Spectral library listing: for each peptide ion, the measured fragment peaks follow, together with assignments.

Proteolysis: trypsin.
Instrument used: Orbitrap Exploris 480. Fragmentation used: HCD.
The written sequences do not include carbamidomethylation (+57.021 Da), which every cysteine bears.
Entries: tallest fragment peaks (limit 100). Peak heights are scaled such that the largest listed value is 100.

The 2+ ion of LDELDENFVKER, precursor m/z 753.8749
101.071 6
104.053 14
119.719 4
127.087 6
129.102 6
136.076 8
147.113 9
159.076 4
175.090 10
175.118 8 y1
183.112 10
187.072 10
197.128 9
200.103 12
201.123 23 a2
203.085 7
214.155 17
218.149 8
224.138 4
229.118 93 b2
242.150 10
245.075 3
247.075 7
296.159 5
300.155 96
313.187 11
318.112 25
332.192 11
337.187 9
355.197 9
358.161 14 b3
373.136 5
389.149 8
403.198 4
424.220 6
429.205 4
432.254 5 y3
433.138 13
441.241 3
446.237 20
486.216 4
504.175 11
509.730 4
528.210 7
536.311 4
546.222 10
572.231 4
575.192 6
575.293 5 y9++
577.276 24
599.245 3
602.221 4
617.252 4
630.813 5 y10-H2O++
639.819 6 y10++
688.303 7
689.287 4
690.357 35
697.330 5 y11++
697.836 5 y11++ iso1
706.318 19
707.310 3
745.328 4
746.355 7
748.344 12
748.696 5
748.857 5
749.018 5
792.436 6 y6
803.337 8
820.361 54
833.433 5
845.367 4
854.374 48
874.374 7
891.398 70
910.914 12
921.479 10 y7
931.372 5
945.412 6
948.452 5
962.435 57
1010.460 7
1018.465 12
1019.485 8 y8-NH3
1036.505 19 y8
1059.443 4
1060.432 9
1077.462 100
1105.498 6
1106.527 11
1149.599 6 y9
1177.569 7
1178.547 4
1191.468 5
1208.504 32
1248.574 4
1268.561 7
1279.543 27
1394.570 18
Chance of being right: 0.99

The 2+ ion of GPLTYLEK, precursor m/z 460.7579
101.071 5
102.055 4 immonium E
104.053 16
110.071 4
120.081 26
127.087 35 a2
129.102 89 y1-H2O
130.086 9 y1-NH3
133.043 5
136.076 17 immonium Y
141.103 3
143.118 7
147.113 19 y1
155.081 31 b2
157.133 100
158.092 6
171.113 6
171.149 4
172.116 10
173.129 40
175.119 16
183.114 3
183.149 4
185.129 30
185.164 27
187.144 4
199.108 3
200.139 7
201.105 3
201.124 17
213.160 7
215.140 4
217.137 36
226.119 4
235.108 10
237.123 6
242.186 7
244.166 5
245.132 6
246.156 17
258.143 5 y2-H2O
262.101 8
263.104 25
265.117 7
268.166 4 b3
274.189 3
276.156 7 y2
280.110 6
283.140 4
284.198 3
362.174 6
374.215 4
375.195 8
375.700 10
378.203 4
389.240 6 y3
429.246 23
432.250 10 y7++
451.752 3 p-H2O++
474.269 7
476.245 11
482.727 5
483.223 6
491.234 14
491.736 27
522.304 9
538.272 14
547.776 5
548.279 15
552.303 7 y4
553.299 3
559.304 3
576.317 5
597.817 7
609.304 6
613.339 7
614.326 5
623.312 15
631.357 10
637.357 5
653.348 27 y5
656.355 6
658.394 7
677.362 24
692.340 4
722.393 14
723.386 6
736.388 8
738.336 12
739.345 12
750.393 8
766.435 24 y6
790.439 6
807.421 5
808.407 4
825.444 3
836.366 4
853.367 29
854.371 42
856.386 3
Chance of being right: 0.99

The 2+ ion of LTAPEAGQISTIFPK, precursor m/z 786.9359
101.071 5 immonium Q
110.072 7
120.081 12 immonium F
129.102 19 y1-H2O
130.086 5 y1-NH3
136.076 97
141.102 6
147.113 15 y1
158.092 24
169.097 11
171.113 7
175.119 10
183.148 5
185.164 5
186.087 36
187.144 10 a2
197.128 35 b2-H2O
199.107 9
201.124 7
205.097 7
212.103 6
213.087 5
215.139 12 b2
218.150 7
226.119 14
227.102 20
228.134 8
230.113 9
244.165 37 y2
249.159 13
268.165 22 b3-H2O
284.196 12
298.139 18 int APE
304.166 11
321.155 8
349.150 91
368.193 8
391.235 16 y3
402.235 10
442.196 5
462.234 7
483.217 7 int PEAGQ
501.304 28
531.254 9
549.274 5
562.261 6
596.304 7 int PEAGQI
635.347 6 y12-H2O++
635.833 5 y12-NH3++
644.350 100 y12++
657.361 5
661.334 10
662.337 10
672.294 6
679.869 21 y13++
692.400 17 y6
749.394 11
762.390 15
769.414 5
777.906 5
778.382 10
778.872 7
805.485 13 y7
848.465 7
890.458 5
897.460 5
905.438 12
909.449 27
910.451 42
933.542 6 y8
976.512 12
990.560 29 y9
1004.513 6
1021.602 5
1022.586 18
1023.559 22
1024.591 10
1043.536 39
1049.531 7
1061.598 30 y10
1063.553 15
1109.567 30
1110.568 76
1121.415 7
1134.585 7
1153.561 7
1154.563 9
1171.592 6
1172.574 5
1190.645 16 y11
1191.616 36
1222.652 10
1223.652 36
1225.629 6
1270.657 5 y12-NH3
1287.694 38 y12
1290.676 11
1348.640 13
1358.725 7 y13
1386.713 10
Chance of being right: 0.99